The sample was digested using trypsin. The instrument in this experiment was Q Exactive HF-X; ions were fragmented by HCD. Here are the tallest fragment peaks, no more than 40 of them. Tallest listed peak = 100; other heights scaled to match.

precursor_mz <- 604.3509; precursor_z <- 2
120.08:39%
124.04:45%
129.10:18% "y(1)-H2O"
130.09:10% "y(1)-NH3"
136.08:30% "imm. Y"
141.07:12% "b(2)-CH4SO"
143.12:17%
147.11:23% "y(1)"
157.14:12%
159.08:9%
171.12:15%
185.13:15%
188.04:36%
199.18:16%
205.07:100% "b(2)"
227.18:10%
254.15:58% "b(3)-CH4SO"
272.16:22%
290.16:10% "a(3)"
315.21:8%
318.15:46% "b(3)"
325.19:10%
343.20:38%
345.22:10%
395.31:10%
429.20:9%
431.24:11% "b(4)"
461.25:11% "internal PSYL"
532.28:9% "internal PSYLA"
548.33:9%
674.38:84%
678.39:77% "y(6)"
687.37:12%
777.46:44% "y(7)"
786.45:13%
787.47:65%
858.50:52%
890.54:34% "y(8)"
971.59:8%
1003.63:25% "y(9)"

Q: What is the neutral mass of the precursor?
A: It comes to 1206.687 Da, via (m/z − 1.00728) × 2.

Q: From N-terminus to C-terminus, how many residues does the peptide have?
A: Peptide length = 11 residues.

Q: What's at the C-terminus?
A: K (lysine).

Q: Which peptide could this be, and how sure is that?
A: {"GM(ox)IIVPSYLAK": 0.99}

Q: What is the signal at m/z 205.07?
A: The peak at m/z 205.07 is the ion b(2), which here means the first 2 residues (GM), charge 1+.

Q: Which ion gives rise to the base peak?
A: The ion at m/z 205.07 is b(2), corresponding to the first 2 residues (GM), charge 1+.